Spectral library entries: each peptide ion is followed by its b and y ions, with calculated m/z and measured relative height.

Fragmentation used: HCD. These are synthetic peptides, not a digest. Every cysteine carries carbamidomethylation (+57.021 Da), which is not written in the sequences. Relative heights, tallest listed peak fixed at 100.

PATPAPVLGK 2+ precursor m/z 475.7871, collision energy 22
147.113	1	y1
169.097	44	b2
204.134	5	y2
270.145	64	b3
317.218	3	y3
341.218	7	y7++
391.742	19	y8++
438.235	1	b5
513.340	8	y5
584.377	4	y6
634.356	2	b7
681.429	100	y7
747.440	2	b8
782.477	49	y8
804.461	2	b9
853.514	18	y9

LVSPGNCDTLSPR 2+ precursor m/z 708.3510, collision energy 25
213.160	11	b2
272.172	4	y2
300.192	7	b3
359.204	5	y3
472.288	1	y4
558.759	99	y10++
573.336	3	y5
602.275	100	y11++
651.809	1	y12++
688.362	3	y6
848.393	3	y7
962.436	3	y8
1019.457	5	y9
1116.510	21	y10
1203.542	15	y11

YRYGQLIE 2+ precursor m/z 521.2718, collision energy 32
148.060	31	y1
261.145	16	y2
320.172	4	b2
334.661	6	b5++
391.203	5	b6++
540.257	3	b4
668.315	51	b5
781.399	100	b6
894.483	15	b7

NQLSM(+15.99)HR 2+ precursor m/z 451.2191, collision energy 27
175.119	11	y1
243.109	69	b2
273.626	2	y4++
312.178	10	y2
330.168	5	y5++
356.193	17	b3
394.198	10	y6++
459.213	8	y3
546.245	74	y4
659.329	100	y5
787.388	2	y6

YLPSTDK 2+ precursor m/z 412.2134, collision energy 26
262.140	1	y2
274.140	29	y5++
277.155	17	b2
363.187	3	y3
450.219	4	y4
547.272	100	y5
660.356	2	y6

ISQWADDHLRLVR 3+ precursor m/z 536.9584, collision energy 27
175.119	4	y1
201.123	13	b2
329.182	3	b3
397.261	19	y6++
454.775	12	y7++
512.288	12	y8++
515.261	2	b4
547.807	51	y9++
640.847	100	y10++
704.876	44	y11++
748.392	92	y12++
793.516	2	y6

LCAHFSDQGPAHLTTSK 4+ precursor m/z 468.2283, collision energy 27
147.113	6	y1
234.145	5	y2
241.613	2	b4++
274.122	5	b2
335.193	3	y3
343.695	8	y6++
358.663	2	b6++
379.214	2	y7++
416.176	3	b7++
427.740	9	y8++
436.240	9	y4
441.196	3	b12+++
456.251	17	y9++
463.565	2	y13+++
482.218	8	b4
508.716	2	b9++
509.251	16	y14+++
520.280	8	y10++
532.930	31	y15+++
549.324	9	y5
577.794	7	y11++
586.274	100	y16+++
621.310	16	y12++
661.291	4	b12++
686.383	7	y6
694.844	18	y13++
757.420	3	y7
763.373	8	y14++
831.345	3	b7
854.473	5	y8
911.495	4	y9
1016.425	2	b9

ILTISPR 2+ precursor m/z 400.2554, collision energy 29
175.119	5	y1
227.175	14	b2
272.172	4	y2
328.223	2	b3
359.204	15	y3
472.288	14	y4
573.336	100	y5
686.420	22	y6

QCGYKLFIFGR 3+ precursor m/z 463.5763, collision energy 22
175.119	2	y1
190.108	8	y3++
232.140	15	y2
246.650	11	y4++
289.096	8	b2
320.184	9	y5++
375.684	2	b6++
376.726	5	y6++
379.209	100	y3
440.774	12	y7++
449.218	6	b7++
492.293	77	y4
505.760	2	b8++
509.181	3	b4
522.305	5	y8++
550.816	64	y9++
630.832	17	y10++
637.276	2	b5
639.361	37	y5
750.360	2	b6
752.445	8	y6
897.429	1	b7